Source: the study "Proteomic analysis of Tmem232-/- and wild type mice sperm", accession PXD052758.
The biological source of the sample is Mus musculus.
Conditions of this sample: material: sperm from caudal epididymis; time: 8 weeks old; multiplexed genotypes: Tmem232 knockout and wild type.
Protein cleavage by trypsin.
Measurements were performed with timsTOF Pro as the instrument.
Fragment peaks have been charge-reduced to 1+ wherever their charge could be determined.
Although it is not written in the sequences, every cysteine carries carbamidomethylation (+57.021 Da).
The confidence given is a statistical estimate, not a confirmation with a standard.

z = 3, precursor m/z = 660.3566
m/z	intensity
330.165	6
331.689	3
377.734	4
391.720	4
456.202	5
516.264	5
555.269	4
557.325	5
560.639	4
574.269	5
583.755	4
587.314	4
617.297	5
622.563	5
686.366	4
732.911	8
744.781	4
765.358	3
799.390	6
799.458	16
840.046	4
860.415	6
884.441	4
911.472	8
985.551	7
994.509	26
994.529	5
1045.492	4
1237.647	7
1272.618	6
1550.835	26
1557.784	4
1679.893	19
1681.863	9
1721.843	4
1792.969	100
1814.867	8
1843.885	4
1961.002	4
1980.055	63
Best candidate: SVLESLIKDPDKFQFGR
Chance of being right: 99%
Modified residues: none
Bonds covered: 8 of 16
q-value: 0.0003
Peak assignments:
ion	m/z
y15	1792.969
y13	1550.835
y8	994.509
y14	1679.893
b9	985.551
y10	1237.647
int(LES)	330.165
b5	516.264
y6++	391.720
y9++	555.269